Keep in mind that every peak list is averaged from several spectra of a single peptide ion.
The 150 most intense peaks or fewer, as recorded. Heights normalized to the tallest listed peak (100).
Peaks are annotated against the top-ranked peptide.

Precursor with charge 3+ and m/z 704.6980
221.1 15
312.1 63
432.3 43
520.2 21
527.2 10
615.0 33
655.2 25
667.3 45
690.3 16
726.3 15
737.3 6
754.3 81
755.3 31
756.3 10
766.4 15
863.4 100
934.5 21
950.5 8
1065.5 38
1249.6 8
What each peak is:
* 520.2 = y5
* 667.3 = y6 +F
* 766.4 = y7 +V
* 863.4 = y8 +P
* 432.3 = y8++
* 934.5 = y9 +A
* 527.2 = b4
* 655.2 = b5 +Q
* 754.3 = b6 +V
* 950.5 = b8 +PV
* 1065.5 = b9 +D
* 1249.6 = b11 +IA
* 737.3 = b6-NH3
* 726.3 = a6
* 755.3 = b6 isotope
Possible peptides:
* IEHM(ox)QVPVDIAPVFSTANK | 99%
Order not fixed by the main ion series: I1-M4, P7-V8, S15-K19

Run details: Sample: Zea mays. Ions fragmented via HCD. Fragment tolerance: 0.5 m/z.